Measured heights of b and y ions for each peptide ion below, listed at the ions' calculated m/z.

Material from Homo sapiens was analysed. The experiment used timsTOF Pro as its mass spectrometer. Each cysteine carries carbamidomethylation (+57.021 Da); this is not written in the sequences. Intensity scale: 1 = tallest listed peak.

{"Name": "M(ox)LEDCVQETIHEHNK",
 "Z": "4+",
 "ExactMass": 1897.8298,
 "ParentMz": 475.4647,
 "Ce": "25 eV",
 "mz": [664.316,398.215,876.404,261.156,568.278,439.728,504.249,505.196,665.227,527.257,617.812,332.662,878.448,390.169,261.127,764.295,1007.490],
 "intensity": [1.00,0.46,0.44,0.42,0.42,0.41,0.37,0.37,0.35,0.34,0.33,0.32,0.21,0.20,0.17,0.12,0.12],
 "annotation": ["y5","y3","y14^2","y2","y9^2","y7^2","y8^2","b4","b5","y4","y10^2","y5^2","y7","b3","b2","b6","y8"]}

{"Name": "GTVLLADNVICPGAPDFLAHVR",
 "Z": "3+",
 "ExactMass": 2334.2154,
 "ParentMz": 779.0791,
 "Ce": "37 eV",
 "mz": [590.317,258.145,726.874,477.761,513.280,411.246,926.462,371.229,833.430,1179.627,857.463,954.516,595.367,742.436,274.187,1339.658,890.944,482.283,1082.574,996.572,1039.546,670.332,784.420,1452.742,555.350,1025.553,983.004,883.488,484.313,1156.603],
 "intensity": [1.00,0.73,0.45,0.42,0.39,0.38,0.38,0.38,0.36,0.35,0.33,0.30,0.28,0.28,0.26,0.26,0.26,0.24,0.24,0.24,0.24,0.23,0.22,0.21,0.20,0.16,0.16,0.15,0.06,0.06],
 "annotation": ["y11^2","b3","y13^2","y8^2","y9^2","y3","y17^2","b4","y15^2","y11","y7","y8","y5","y6","y2","y12","y16^2","y4","y10","b10","y19^2","y12^2","b8","y13","b6","y9","y18^2","b9","b5","b11"]}

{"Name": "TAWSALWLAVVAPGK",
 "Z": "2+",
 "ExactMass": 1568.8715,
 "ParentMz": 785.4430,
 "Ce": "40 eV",
 "mz": [301.187,517.241,372.224,929.488,630.325,641.398,359.171,816.404,940.561,1053.646,1099.594,754.482,1211.715,471.293,1124.683,1000.525,570.361,1397.794,446.203],
 "intensity": [1.00,0.70,0.64,0.57,0.54,0.50,0.48,0.46,0.37,0.36,0.32,0.30,0.24,0.23,0.21,0.20,0.18,0.17,0.10],
 "annotation": ["y3","b5","y4","b8","b6","y7","b3","b7","y9","y10","b10","y8","y12","y5","y11","b9","y6","y13","b4"]}

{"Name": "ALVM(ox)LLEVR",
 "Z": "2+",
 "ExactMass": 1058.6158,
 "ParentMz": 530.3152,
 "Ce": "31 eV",
 "mz": [629.398,516.314,274.187,403.230,776.433,875.502,284.197,431.232,988.586],
 "intensity": [1.00,0.39,0.26,0.24,0.22,0.22,0.18,0.15,0.09],
 "annotation": ["y5","y4","y2","y3","y6","y7","b3","b4","y8"]}

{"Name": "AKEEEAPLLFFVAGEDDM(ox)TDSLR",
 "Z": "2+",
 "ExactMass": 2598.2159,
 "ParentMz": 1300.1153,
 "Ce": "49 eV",
 "mz": [658.304,738.345,868.441,1225.500,587.267,1128.594,458.225,981.525],
 "intensity": [1.00,0.78,0.47,0.42,0.41,0.34,0.30,0.10],
 "annotation": ["b6","y6","b8","y11","b5","b10","b4","b9"]}

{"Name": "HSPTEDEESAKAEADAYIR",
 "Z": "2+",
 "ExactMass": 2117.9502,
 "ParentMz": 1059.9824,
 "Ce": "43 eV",
 "mz": [1012.385,522.303,288.203,667.268,1107.579,1211.517,837.410,1036.542,908.447,796.311,552.241,637.330,708.367],
 "intensity": [1.00,0.79,0.65,0.65,0.53,0.52,0.51,0.49,0.46,0.40,0.34,0.28,0.24],
 "annotation": ["b9","y4","y2","b6","y10","b11","y7","y9","y8","b7","b5","y5","y6"]}

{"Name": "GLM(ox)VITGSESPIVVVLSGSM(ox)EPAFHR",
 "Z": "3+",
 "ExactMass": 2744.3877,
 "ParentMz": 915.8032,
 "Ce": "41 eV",
 "mz": [417.217,1108.554,627.336,1214.631,1165.096,921.483,986.004,318.148,1058.031,631.348,1029.520,1134.500,1047.468,459.246,877.967,530.301,991.477,1247.584,530.283,624.296,1346.652],
 "intensity": [1.00,0.93,0.85,0.61,0.57,0.56,0.55,0.50,0.50,0.44,0.43,0.40,0.38,0.37,0.37,0.36,0.34,0.34,0.33,0.17,0.09],
 "annotation": ["b4","y21^2","y5","y23^2","y22^2","y17^2","y18^2","b3","y20^2","b6","y19^2","y10","y9","y3","y16^2","b5","b10","y11","y4","y11^2","y12"]}

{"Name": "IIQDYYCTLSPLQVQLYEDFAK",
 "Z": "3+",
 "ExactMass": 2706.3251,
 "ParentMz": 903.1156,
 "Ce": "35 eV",
 "mz": [609.288,507.251,1013.494,1177.057,725.882,956.480,1170.550,633.324,796.388,876.464,620.814,1038.011,772.351,480.245,956.418,885.435,1057.466,1257.582,769.398,355.234,1112.562,1450.758],
 "intensity": [1.00,0.59,0.59,0.55,0.52,0.52,0.44,0.39,0.38,0.34,0.32,0.30,0.24,0.23,0.23,0.20,0.18,0.16,0.09,0.08,0.08,0.08],
 "annotation": ["y5","y8^2","y8","y19^2","y12^2","y16^2","b9","b5","b6","y15^2","y10^2","y17^2","y6","y4","b7","y7","b8","b10","y13^2","b3","y9","y12"]}

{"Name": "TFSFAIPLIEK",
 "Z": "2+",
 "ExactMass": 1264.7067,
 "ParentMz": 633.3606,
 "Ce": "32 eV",
 "mz": [599.376,783.497,249.123,389.239,1017.598,712.460,276.155,667.345,764.398,502.324,877.482,930.566,336.155,554.261],
 "intensity": [1.00,0.31,0.26,0.24,0.23,0.22,0.19,0.18,0.18,0.15,0.14,0.14,0.10,0.08],
 "annotation": ["y5","y7","b2","y3","y9","y6","y2","b6","b7","y4","b8","y8","b3","b5"]}

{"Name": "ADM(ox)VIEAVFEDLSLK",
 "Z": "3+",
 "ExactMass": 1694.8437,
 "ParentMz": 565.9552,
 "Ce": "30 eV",
 "mz": [851.451,433.175,704.383,334.107,260.197,575.340,426.229,746.339,347.229,546.259,511.282,460.313,675.302,1021.556,1150.599,950.519],
 "intensity": [1.00,0.59,0.46,0.41,0.35,0.31,0.30,0.29,0.29,0.22,0.19,0.17,0.13,0.10,0.10,0.04],
 "annotation": ["y7","b4","y6","b3","y2","y5","y7^2","b7","y3","b5","y9^2","y4","b6","y9","y10","y8"]}

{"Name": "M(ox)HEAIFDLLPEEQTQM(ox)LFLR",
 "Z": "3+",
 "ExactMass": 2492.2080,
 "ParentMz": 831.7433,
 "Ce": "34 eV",
 "mz": [704.350,487.226,1086.529,973.437,973.445,1052.556,598.265,760.893,835.890,592.294,462.752,485.181,288.203,430.684,591.303,548.355,860.361,1183.582,745.334,656.816,435.271,1103.513,695.391,924.497,823.449,414.144],
 "intensity": [1.00,0.61,0.57,0.45,0.45,0.38,0.35,0.35,0.34,0.32,0.31,0.29,0.29,0.28,0.28,0.27,0.25,0.22,0.21,0.16,0.15,0.15,0.14,0.14,0.13,0.12],
 "annotation": ["y11^2","b8^2","b9","b16^2","b8","y8","b5","y12^2","b14^2","b10^2","y7^2","b4","y2","b7^2","y9^2","y4","b7","b10","b6","b11^2","y3","b18^2","y5","y7","y6","b3"]}